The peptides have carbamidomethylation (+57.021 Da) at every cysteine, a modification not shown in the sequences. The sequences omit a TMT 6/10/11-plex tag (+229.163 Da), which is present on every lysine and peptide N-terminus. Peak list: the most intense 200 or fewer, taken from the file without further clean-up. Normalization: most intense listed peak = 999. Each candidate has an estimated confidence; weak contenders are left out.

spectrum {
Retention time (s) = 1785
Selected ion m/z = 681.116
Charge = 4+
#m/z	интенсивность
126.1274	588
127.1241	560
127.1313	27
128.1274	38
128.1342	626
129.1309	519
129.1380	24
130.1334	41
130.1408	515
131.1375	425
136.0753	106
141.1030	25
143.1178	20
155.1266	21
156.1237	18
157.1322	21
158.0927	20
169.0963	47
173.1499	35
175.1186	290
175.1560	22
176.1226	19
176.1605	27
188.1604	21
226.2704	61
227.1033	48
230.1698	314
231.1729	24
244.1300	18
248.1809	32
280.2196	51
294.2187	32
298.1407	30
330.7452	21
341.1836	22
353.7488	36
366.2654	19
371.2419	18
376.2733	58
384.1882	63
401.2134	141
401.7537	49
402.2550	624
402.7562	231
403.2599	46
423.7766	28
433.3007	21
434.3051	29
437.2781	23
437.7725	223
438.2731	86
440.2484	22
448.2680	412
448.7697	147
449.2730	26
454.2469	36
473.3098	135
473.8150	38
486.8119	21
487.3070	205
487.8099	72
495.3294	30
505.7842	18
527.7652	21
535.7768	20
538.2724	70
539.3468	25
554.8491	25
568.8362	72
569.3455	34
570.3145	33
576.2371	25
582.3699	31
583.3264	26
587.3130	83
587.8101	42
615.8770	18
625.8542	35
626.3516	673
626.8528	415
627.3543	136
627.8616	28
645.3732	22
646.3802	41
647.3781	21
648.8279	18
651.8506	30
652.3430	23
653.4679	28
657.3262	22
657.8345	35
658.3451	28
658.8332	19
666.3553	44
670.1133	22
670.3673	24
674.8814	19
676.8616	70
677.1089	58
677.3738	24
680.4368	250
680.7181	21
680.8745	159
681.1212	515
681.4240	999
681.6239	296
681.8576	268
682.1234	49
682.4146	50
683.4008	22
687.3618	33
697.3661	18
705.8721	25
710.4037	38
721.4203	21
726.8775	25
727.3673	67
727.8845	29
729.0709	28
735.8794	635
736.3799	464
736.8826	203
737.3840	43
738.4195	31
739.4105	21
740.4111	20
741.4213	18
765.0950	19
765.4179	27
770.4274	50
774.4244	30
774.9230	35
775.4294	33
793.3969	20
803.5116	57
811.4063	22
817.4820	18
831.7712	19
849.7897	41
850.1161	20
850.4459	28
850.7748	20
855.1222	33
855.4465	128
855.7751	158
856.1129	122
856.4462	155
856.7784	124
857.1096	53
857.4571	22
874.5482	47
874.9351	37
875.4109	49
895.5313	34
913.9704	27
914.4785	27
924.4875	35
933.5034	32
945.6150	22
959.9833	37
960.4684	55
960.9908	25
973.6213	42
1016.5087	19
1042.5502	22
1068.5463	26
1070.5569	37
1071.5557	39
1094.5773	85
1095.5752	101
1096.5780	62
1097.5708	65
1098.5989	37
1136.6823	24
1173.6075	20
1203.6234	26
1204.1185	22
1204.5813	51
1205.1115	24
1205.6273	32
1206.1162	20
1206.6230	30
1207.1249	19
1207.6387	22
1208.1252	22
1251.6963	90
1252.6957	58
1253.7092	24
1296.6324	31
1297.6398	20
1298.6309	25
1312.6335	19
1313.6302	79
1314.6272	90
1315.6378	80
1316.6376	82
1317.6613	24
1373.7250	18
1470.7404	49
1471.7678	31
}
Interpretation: KTDAVYDPAEYDKHPER
Confidence: 99%
Mods: only the fixed ones
Backbone bonds with an ion: 14 of 16
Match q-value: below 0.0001
Protein match: Alpha-aminoadipic semialdehyde synthase, mitochondrial (AASS, Q9UDR5)
Protein positions: 274-290
Species: Homo sapiens
Order not fixed by the main ion series: T2-D3, P15-E16
Peaks accounted for:
- reporter, 126.1274
- reporter, 127.1241
- reporter, 127.1313
- reporter, 128.1274
- reporter, 128.1342
- reporter, 129.1309
- reporter, 129.1380
- reporter, 130.1334
- reporter, 130.1408
- reporter, 131.1375
- imm(Y), 136.0753
- int PA-CO, 141.1030
- y1-NH3+, 158.0927
- int PA, 169.0963
- y1+, 175.1186
- y1+ M+1, 176.1226
- int PE, 227.1033
- cleaved tag, 230.1698
- cleaved tag M+1, 231.1729
- b1++, 294.2187
- int PAE, 298.1407
- y3-NH3+, 384.1882
- y3+, 401.2134
- b3++, 402.2550
- b3++ M+1, 402.7562
- b3++ M+2, 403.2599
- b4++, 437.7725
- b4++ M+1, 438.2731
- y5++, 448.2680
- y5++ M+1, 448.7697
- y5++ M+2, 449.2730
- b5++, 487.3070
- b5++ M+1, 487.8099
- y6++, 505.7842
- y4+, 538.2724
- b6++, 568.8362
- y7++, 587.3130
- y7++ M+1, 587.8101
- b7++, 626.3516
- b7++ M+1, 626.8528
- b7++ M+2, 627.3543
- b7++ M+3, 627.8616
- b8-NH3++, 666.3553
- b8++, 674.8814
- prec-NH3++++, 676.8616
- prec-NH3++++ M+1, 677.1089
- prec++++, 681.1212
- y9++, 687.3618
- b9++, 710.4037
- int KHPE, 721.4203
- y10-H2O++, 726.8775
- y10-NH3++, 727.3673
- y10++, 735.8794
- y10++ M+1, 736.3799
- y10++ M+2, 736.8826
- y10++ M+3, 737.3840
- b14+++, 774.4244
- b10++, 774.9230
- b10++ M+1, 775.4294
- y11++, 793.3969
- b3+, 803.5116
- b16+++, 849.7897
- b4+, 874.5482
- y12++, 874.9351
- y5+, 895.5313
- b12++, 913.9704
- b12++ M+1, 914.4785
- a5+, 945.6150
- y14++, 959.9833
- b5+, 973.6213
- b6+, 1136.6823
- y7+, 1173.6075
- b7+, 1251.6963
- b7+ M+1, 1252.6957
- b7+ M+2, 1253.7092
- y9+, 1373.7250
- y10+, 1470.7404

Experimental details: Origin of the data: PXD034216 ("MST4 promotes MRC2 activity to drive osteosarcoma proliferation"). The sample material stems from Homo sapiens. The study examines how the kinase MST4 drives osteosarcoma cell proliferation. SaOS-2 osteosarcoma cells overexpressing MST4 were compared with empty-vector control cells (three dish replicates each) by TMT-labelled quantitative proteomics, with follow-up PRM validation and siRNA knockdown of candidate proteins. Digestion enzyme: trypsin. Spectra were recorded on Orbitrap Fusion using HCD fragmentation.